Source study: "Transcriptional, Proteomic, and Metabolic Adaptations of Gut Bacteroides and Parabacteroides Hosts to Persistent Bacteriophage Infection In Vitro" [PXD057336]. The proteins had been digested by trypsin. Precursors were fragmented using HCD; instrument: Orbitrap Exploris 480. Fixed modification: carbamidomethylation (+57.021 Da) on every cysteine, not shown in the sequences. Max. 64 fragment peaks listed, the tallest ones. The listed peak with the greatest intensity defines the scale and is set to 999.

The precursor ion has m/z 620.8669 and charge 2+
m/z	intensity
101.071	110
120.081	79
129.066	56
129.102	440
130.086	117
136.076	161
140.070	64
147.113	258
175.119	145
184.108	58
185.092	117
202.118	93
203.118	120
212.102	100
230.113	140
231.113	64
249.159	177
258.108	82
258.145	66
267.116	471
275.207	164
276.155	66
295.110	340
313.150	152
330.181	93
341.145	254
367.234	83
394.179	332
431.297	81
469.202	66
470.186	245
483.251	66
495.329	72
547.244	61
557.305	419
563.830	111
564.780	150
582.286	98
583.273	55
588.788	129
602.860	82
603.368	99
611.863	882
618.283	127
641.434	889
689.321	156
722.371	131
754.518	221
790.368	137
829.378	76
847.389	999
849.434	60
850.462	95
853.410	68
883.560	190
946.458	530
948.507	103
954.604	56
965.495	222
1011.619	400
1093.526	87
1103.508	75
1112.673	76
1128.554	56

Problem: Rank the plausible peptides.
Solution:
  QTGAEIPLGVKK - firm, 99%

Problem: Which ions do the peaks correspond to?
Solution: 101.071 -> a1; 129.102 -> y1-H2O; 130.086 -> y1-NH3; 147.113 -> y1; 202.118 -> a2; 212.102 -> b2-H2O; 230.113 -> b2; 258.108 -> int(GAE); 275.207 -> y2; 341.145 -> b4-NH3; 367.234 -> int(PLGV); 431.297 -> y4; 469.202 -> b5-H2O; 470.186 -> b5-NH3; 495.329 -> int(PLGVK); 582.286 -> b6-H2O; 583.273 -> b6-NH3; 611.863 -> p-H2O^2+; 641.434 -> y6; 754.518 -> y7; 883.560 -> y8; 948.507 -> b10-H2O; 954.604 -> y9; 1011.619 -> y10; 1112.673 -> y11
Looks chimeric with: M(ox)FVGTAAQEDR (2+), giving 175.119 -> y1; 295.110 -> b2; 394.179 -> b3; 547.244 -> y4; 618.283 -> y5; 689.321 -> y6; 790.368 -> y7; 847.389 -> y8; 946.458 -> y9; 1093.526 -> y10